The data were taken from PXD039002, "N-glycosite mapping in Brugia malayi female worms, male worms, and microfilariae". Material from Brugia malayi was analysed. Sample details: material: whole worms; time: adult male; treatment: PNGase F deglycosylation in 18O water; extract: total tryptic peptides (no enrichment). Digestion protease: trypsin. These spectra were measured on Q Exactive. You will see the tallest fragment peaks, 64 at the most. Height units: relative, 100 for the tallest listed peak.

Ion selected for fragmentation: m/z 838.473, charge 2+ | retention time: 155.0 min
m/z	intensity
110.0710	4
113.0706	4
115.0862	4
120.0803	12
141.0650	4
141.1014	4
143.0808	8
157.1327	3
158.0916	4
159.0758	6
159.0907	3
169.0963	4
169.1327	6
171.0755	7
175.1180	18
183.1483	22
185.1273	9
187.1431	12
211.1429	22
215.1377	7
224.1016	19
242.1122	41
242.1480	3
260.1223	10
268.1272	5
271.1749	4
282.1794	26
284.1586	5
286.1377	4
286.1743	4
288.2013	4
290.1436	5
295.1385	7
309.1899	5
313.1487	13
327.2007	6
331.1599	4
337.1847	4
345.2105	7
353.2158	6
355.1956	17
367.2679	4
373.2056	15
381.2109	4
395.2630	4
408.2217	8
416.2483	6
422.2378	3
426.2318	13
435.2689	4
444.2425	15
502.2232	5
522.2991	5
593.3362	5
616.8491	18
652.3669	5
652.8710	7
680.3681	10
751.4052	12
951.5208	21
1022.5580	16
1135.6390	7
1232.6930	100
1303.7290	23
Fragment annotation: 120.0803 imm(F), 141.0650 b2-H2O, 141.1014 int. AP-CO, 157.1327 int. IA-CO, 158.0916 y1-NH3, 159.0758 b2, 169.0963 int. AP, 175.1180 y1, 183.1483 int. PL-CO, 185.1273 int. IA, 187.1431 int. TI-CO, 211.1429 int. PL, 215.1377 int. TI, 242.1122 b3-H2O, 260.1223 b3, 271.1749 y2-NH3, 282.1794 int. IAP, 286.1743 int. TIA, 288.2013 y2, 345.2105 a4, 353.2158 int. APLA, 355.1956 b4-H2O, 373.2056 b4, 395.2630 int. IAPL, 416.2483 a5, 426.2318 b5-H2O, 435.2689 y3, 444.2425 b5, 522.2991 y4, 593.3362 y5, 616.8491 y12^2+, 652.3669 y13^2+, 652.8710 y13^2+ 13C, 680.3681 y6, 751.4052 y7, 951.5208 y9, 1022.5580 y10, 1135.6390 y11, 1232.6930 y12, 1303.7290 y13
Best candidate: ASTIAPLALSASASFIR
Est. probability: 99%
Chemical formula: C75H126N20O23 | Monoisotopic mass: 1674.9305 Da | Bond coverage: 14 of 16 | Protein: BMA-MYO-3 (Bma-myo-3, A0A1P6BIP7) | Taxon: Brugia malayi